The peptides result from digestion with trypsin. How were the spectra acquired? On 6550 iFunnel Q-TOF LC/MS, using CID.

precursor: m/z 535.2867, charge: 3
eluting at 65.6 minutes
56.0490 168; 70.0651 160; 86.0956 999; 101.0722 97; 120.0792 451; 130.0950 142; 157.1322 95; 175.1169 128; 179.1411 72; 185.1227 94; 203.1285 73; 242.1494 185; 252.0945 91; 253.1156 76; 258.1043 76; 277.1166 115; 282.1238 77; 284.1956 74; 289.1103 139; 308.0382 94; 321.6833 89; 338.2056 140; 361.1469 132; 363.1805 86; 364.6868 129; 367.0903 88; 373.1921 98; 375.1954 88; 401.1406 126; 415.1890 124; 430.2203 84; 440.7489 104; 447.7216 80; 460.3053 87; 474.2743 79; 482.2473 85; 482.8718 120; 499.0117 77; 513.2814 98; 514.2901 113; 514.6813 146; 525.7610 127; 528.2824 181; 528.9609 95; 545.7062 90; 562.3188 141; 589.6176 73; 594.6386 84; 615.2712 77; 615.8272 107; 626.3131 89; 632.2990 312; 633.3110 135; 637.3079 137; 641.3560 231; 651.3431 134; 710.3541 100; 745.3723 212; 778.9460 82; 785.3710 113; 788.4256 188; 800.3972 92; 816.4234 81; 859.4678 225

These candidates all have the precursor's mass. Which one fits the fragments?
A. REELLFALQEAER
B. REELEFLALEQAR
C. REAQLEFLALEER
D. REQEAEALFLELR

The answer is A, REELLFALQEAER.

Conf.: near certain
Annotation: 86.0956 -> Imm-L/I, 120.0792 -> Imm-F, 175.1169 -> y1, 242.1494 -> int(LQ), 258.1043 -> int(QE), 364.6868 -> y6-NH3 2+, 373.1921 -> y6 2+, 375.1954 -> y3, 415.1890 -> b3, 482.2473 -> y8 2+, 528.2824 -> b4, 615.2712 -> y5-NH3, 632.2990 -> y5, 641.3560 -> b5, 651.3431 -> y11-NH3 2+, 745.3723 -> y6, 788.4256 -> b6, 816.4234 -> y7, 859.4678 -> b7